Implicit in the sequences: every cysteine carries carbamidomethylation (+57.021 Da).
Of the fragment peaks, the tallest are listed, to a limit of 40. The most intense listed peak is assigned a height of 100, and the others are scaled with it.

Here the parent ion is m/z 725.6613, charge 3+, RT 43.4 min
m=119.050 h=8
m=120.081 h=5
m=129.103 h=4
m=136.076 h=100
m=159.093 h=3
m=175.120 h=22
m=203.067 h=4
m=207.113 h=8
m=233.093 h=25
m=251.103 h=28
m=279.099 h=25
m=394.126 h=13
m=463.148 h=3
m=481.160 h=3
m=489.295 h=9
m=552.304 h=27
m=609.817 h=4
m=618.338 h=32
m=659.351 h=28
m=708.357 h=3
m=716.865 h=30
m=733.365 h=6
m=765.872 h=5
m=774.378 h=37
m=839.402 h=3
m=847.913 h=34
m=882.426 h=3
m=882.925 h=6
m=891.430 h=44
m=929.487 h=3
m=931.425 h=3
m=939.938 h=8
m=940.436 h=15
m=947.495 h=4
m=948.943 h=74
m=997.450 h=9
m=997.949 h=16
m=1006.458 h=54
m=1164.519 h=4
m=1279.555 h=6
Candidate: YDDSFDDVDRTLDEWKR, probability 99%
Mods: none; Elemental formula: C94H135N25O35; Monoisotopic mass: 2173.9552 Da; Error: +3.1 ppm; Intensity explained: 92%; Cleavages seen: 14 of 16; Protein: Mitogen-activated protein kinase 12 (MAPK12, P53778); Species: Homo sapiens; Measured neutral mass: 2173.962 Da; Order not shown by the fragments: T11-L12, W15-K16
Fragment assignments:
175.120 → y1
489.295 → y3
618.338 → y4
733.365 → y5
947.495 → y7
552.304 → y8++
609.817 → y9++
659.351 → y10++
716.865 → y11++
774.378 → y12++
847.913 → y13++
891.430 → y14++
948.943 → y15++
1006.458 → y16++
279.099 → b2
394.126 → b3
481.160 → b4
929.487 → y7-H2O
708.357 → y11-NH3++
765.872 → y12-NH3++
839.402 → y13-NH3++
882.426 → y14-H2O++
939.938 → y15-H2O++
940.436 → y15-NH3++
997.450 → y16-H2O++
997.949 → y16-NH3++
463.148 → b4-H2O
251.103 → a2
203.067 → int DS
120.081 → immonium F
136.076 → immonium Y
159.093 → immonium W
882.925 → y14-H2O++ iso1

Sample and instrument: Derived from Homo sapiens. The digest was prepared with trypsin. Peptides were fragmented with HCD.